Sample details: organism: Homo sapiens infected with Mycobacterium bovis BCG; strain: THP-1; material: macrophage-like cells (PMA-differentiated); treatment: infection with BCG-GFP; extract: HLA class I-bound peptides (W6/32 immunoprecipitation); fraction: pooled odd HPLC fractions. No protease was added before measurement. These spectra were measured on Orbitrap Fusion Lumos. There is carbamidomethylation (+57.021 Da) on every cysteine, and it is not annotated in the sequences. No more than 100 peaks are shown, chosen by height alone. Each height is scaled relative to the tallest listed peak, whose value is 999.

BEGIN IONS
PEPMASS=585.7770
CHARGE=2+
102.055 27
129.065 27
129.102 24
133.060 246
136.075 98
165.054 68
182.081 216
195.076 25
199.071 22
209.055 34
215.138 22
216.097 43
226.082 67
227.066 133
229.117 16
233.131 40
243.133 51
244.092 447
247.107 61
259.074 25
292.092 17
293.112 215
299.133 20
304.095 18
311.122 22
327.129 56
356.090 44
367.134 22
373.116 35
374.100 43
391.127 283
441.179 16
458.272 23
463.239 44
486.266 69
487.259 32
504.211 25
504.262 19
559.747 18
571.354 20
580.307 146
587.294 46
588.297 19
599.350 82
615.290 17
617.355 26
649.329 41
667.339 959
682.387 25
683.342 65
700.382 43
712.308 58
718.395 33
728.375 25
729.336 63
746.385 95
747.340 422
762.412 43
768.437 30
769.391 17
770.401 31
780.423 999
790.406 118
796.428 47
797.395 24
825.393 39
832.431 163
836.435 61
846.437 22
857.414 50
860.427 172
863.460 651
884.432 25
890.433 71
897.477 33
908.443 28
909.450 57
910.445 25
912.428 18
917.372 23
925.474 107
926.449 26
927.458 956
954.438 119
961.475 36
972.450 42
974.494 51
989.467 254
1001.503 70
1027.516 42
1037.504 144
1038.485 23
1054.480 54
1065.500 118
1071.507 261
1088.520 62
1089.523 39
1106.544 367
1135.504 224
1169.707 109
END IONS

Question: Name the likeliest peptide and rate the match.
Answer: DQM(ox)ISRIEY
Reliability: high, 99%

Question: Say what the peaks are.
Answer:
imm(E)	102.055
imm(Y)	136.075
y1	182.081
IE-CO internal	215.138
a2	216.097
b2-H2O	226.082
b2-NH3	227.066
IE internal	243.133
b2	244.092
y2-H2O	293.112
y2	311.122
b3-CH4SO	327.129
b3-H2O	373.116
b3-NH3	374.100
b3	391.127
SRIE internal	486.266
b4	504.211
M(ox)ISR internal	504.262
y4	580.307
y5-H2O	649.329
y5	667.339
b6-CH4SO	683.342
b6-H2O	729.336
b6	747.340
y6-H2O	762.412
y6	780.423
b7-CH4SO	796.428
a7	832.431
b7	860.427
y7-CH4SO	863.460
y7-H2O	909.450
b8-CH4SO	925.474
y7	927.458
a8	961.475
b8-NH3	972.450
b8	989.467
y8-H2O	1037.504
y8-NH3	1038.485

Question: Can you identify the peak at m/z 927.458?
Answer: The ion y7 gives the peak at m/z 927.458; it corresponds to the last 7 residues (MISRIEY), charge 1+.